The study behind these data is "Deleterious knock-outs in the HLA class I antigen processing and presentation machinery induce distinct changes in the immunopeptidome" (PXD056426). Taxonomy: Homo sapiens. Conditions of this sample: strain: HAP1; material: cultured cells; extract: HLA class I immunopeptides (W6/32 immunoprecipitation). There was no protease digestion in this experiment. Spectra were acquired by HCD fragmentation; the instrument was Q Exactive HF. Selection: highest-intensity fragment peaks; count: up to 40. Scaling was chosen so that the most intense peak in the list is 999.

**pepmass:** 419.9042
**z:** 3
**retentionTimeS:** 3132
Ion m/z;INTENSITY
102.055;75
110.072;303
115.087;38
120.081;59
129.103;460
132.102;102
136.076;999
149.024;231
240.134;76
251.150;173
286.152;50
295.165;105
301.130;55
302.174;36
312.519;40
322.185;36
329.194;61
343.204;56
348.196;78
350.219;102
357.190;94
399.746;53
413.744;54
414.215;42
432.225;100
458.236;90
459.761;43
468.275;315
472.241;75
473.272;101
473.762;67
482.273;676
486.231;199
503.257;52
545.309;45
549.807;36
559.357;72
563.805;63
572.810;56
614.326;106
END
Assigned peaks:
mz,ion
132.102,y1
295.165,y2
432.225,y3
545.309,y4
286.152,b2
357.190,b3
486.231,b4
614.326,b5
413.744,b7++
482.273,b8++
563.805,b9++
414.215,y3-H2O
348.196,b6-H2O++
473.272,b8-H2O++
473.762,b8-NH3++
329.194,a3
458.236,a4
251.150,int. LH
301.130,int. HY
350.219,int. VLH
102.055,imm E
110.072,imm H
136.076,imm Y
Best candidate: REAEKVLHYL (confident)
PTMs: none; Monoisotopic mass: 1256.6877 Da; Precursor error: +2.4 ppm; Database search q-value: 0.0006; Species: Homo sapiens; Measured neutral mass: 1256.691 Da